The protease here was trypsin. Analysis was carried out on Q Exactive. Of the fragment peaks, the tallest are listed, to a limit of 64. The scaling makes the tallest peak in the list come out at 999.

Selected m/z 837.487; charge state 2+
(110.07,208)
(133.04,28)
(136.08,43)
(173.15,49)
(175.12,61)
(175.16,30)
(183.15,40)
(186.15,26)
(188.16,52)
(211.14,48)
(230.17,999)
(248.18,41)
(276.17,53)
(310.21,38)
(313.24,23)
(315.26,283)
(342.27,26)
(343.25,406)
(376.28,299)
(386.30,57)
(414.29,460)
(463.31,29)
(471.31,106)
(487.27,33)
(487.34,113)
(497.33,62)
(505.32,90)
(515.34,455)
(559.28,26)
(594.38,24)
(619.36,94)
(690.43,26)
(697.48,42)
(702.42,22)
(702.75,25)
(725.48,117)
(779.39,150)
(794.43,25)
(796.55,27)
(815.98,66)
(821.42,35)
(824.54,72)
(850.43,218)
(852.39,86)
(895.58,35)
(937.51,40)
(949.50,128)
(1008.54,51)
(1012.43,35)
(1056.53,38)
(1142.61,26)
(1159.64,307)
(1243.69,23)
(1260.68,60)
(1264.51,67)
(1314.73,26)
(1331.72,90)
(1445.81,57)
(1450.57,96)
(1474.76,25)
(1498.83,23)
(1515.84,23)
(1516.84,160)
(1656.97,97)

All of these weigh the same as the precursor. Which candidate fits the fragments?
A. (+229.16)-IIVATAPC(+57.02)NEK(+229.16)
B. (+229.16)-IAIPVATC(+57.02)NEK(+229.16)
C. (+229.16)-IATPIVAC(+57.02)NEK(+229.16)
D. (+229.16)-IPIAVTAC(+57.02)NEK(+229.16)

Selected: C, (+229.16)-IATPIVAC(+57.02)NEK(+229.16). Ion types: b and y; matched: 7 for A, 9 for B, 15 for C and 9 for D.

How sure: 0.99
Matched peaks:
* 376.28 = y1+
* 505.32 = y2+
* 619.36 = y3+
* 779.39 = y4+
* 850.43 = y5+
* 949.50 = y6+
* 1159.64 = y8+
* 1260.68 = y9+
* 1331.72 = y10+
* 343.25 = b1+
* 414.29 = b2+
* 515.34 = b3+
* 725.48 = b5+
* 824.54 = b6+
* 895.58 = b7+
* 1142.61 = y8-NH3+
* 497.33 = b3-H2O+
* 594.38 = b4-H2O+
* 315.26 = a1+
* 386.30 = a2+
* 487.34 = a3+
* 697.48 = a5+
* 796.55 = a6+
* 183.15 = PI-CO internal
* 211.14 = PI internal
* 310.21 = PIV internal
* 133.04 = C(cam) immonium
* 230.17 = cleaved tag